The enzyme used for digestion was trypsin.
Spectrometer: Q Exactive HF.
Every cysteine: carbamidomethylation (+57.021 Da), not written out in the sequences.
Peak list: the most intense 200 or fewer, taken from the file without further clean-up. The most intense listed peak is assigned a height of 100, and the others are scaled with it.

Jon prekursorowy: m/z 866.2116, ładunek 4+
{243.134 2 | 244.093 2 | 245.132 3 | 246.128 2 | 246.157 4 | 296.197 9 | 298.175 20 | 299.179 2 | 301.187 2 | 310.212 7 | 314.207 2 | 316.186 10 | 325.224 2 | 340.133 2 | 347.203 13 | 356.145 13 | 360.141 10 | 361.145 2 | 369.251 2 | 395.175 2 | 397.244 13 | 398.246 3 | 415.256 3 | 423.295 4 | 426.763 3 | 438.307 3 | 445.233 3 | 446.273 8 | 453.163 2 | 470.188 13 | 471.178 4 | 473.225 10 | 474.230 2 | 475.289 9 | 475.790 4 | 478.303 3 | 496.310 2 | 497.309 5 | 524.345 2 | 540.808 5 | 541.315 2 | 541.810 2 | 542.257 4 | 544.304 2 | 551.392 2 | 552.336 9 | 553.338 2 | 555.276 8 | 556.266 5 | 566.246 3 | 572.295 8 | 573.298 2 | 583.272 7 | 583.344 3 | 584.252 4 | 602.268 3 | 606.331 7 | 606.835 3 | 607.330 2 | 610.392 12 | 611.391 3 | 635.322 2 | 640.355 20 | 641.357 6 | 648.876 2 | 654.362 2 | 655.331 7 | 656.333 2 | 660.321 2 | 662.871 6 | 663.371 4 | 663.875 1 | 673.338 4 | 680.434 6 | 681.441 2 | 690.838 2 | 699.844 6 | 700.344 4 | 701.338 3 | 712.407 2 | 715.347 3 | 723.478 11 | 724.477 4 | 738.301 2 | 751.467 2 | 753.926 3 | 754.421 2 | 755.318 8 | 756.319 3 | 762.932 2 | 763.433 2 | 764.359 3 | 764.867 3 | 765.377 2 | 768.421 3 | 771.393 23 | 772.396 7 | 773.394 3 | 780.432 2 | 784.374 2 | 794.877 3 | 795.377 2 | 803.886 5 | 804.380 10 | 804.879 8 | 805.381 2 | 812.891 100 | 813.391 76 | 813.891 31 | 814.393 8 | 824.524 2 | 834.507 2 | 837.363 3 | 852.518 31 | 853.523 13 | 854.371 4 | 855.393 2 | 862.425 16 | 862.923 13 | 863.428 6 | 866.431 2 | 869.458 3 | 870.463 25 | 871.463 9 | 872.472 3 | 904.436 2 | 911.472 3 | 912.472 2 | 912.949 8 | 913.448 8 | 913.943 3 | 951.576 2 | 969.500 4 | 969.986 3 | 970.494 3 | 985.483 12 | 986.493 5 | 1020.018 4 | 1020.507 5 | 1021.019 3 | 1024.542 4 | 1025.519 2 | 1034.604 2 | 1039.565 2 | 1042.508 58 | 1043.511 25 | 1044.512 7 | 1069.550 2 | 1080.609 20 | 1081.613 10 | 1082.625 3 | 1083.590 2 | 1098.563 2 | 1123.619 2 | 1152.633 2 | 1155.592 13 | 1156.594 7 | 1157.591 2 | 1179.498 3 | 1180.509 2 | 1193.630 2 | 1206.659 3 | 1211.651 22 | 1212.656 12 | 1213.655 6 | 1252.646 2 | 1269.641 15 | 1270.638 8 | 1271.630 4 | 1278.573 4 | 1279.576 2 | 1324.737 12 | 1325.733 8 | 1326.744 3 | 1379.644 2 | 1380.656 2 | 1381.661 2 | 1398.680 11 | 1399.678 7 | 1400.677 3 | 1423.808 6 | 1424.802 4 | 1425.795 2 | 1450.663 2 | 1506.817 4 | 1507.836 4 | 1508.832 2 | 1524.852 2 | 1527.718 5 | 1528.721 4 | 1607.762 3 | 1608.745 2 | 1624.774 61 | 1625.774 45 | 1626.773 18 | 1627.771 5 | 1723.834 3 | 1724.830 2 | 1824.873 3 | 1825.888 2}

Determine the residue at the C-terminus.
R, that is, arginine.

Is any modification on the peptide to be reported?
No modifications to list.

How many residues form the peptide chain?
32 amino acid residues.

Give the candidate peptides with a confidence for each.
1) TAKPVILEPMMLVTITVPEENLGDVMGHVTAR, high, 99%

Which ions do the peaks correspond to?
812.89 [y15 2+]; 813.39 [y15 2+ 13C]; 1624.77 [y15]; 1042.51 [y10]; 1625.77 [y15 13C]; 813.89 [y15 2+ 13C2]; 852.52 [b8]; 1043.51 [y10 13C]; 870.46 [y8]; 771.39 [y7]; 1211.65 [b11]; 298.18 [internal TVP]; 1080.61 [b10]; 640.36 [y6]; 1626.77 [y15 13C2]; 862.43 [y16 2+]; 1269.64 [y12]; 347.20 [y3]; 1155.59 [y11]; 356.15 [internal PEE]; 470.19 [internal PEEN]; 862.92 [y16 2+ 13C]; 853.52 [b8 13C]; 1324.74 [b12]; 1212.66 [b11 13C]; 985.48 [y9]; 610.39 [b6]; 723.48 [b7]; 1398.68 [y13]; 360.14 [internal PMM]; 804.38 [y15-NH3 2+]; 473.23 [internal PMML]; 316.19 [internal TIT]; 1081.61 [b10 13C]; 552.34 [internal PVILE]; 871.46 [y8 13C]; 475.29 [b9 2+]; 296.20 [internal LVT-H2O]; 1270.64 [y12 13C]; 572.30 [internal PMMLV]; 913.45 [y17 2+ 13C]; 912.95 [y17 2+]; 446.27 [y4]; 1325.73 [b12 13C]; 814.39 [y15 2+ 13C3]; 804.88 [y15-NH3 2+ 13C]; 1156.59 [y11 13C]; 1044.51 [y10 13C2]; 772.40 [y7 13C]; 583.27 [internal PEENL]; 310.21 [internal PVI]; 1399.68 [y13 13C]; 606.33 [b11 2+]; 1423.81 [b13]; 699.84 [y13 2+]; 641.36 [y6 13C]; 662.87 [b12 2+]; 1213.66 [b11 13C2]; 863.43 [y16 2+ 13C2]; 497.31 [b5]; 1527.72 [y14]; 540.81 [b10 2+]; 803.89 [y15-H2O 2+]; 986.49 [y9 13C]; 1627.77 [y15 13C3]; 1424.80 [b13 13C]; 969.50 [y18 2+]; 423.30 [internal PVIL]; 700.34 [y13 2+ 13C]; 1020.02 [y19 2+]; 673.34 [internal PMMLVT]; 724.48 [b7 13C]; 1528.72 [y14 13C]; 663.37 [b12 2+ 13C]; 542.26 [y15 3+]; 246.16 [y2]; 475.79 [b9 2+ 13C]; 773.39 [y7 13C2]; 764.36 [y14 2+]; 415.26 [internal VTIT]; 606.84 [b11 2+ 13C]; 611.39 [b6 13C]; 913.94 [y17 2+ 13C2]; 1082.63 [b10 13C2]; 1607.76 [y15-NH3]; 438.31 [internal KPVI]; 872.47 [y8 13C2]; 753.93 [b14-H2O 2+]; 1326.74 [b12 13C2]; 1824.87 [y17]; 764.87 [y14 2+ 13C]; 426.76 [b8 2+]; 245.13 [internal ML]; 1723.83 [y16]; 1400.68 [y13 13C2]; 314.21 [internal LVT]; 474.23 [internal PMML 13C]; 299.18 [internal TVP 13C]; 635.32 [y12 2+]; 1825.89 [y17 13C]; 243.13 [internal LE]; 805.38 [y15-NH3 2+ 13C2]; 762.93 [b14 2+]; 301.19 [b3]; 573.30 [internal PMMLV 13C]; 834.51 [b8-H2O]; 1724.83 [y16 13C]; 1381.66 [y13-NH3]; 1157.59 [y11 13C2]; 690.84 [y13-H2O 2+]; 1193.63 [b11-H2O]; 1425.80 [b13 13C2]; 904.44 [y17-NH3 2+]; 654.36 [b12-NH3 2+]; 1380.66 [y13-H2O]; 553.34 [internal PVILE 13C]; 712.41 [b13 2+]; 244.09 [internal EN]; 1069.55 [y20 2+]; 763.43 [b14 2+ 13C]; 325.22 [internal KPV]; 361.15 [internal PMM 13C]; 824.52 [a8]; 1524.85 [b14]; 663.88 [b12 2+ 13C2]

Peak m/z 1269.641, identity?
The ion at m/z 1269.641 is y12, corresponding to the last 12 residues (NLGDVMGHVTAR), charge 1+.

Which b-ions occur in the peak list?
b3, b5, b6, b7, b8, b9, b10, b11, b12, b13 and b14.

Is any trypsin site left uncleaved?
Zero.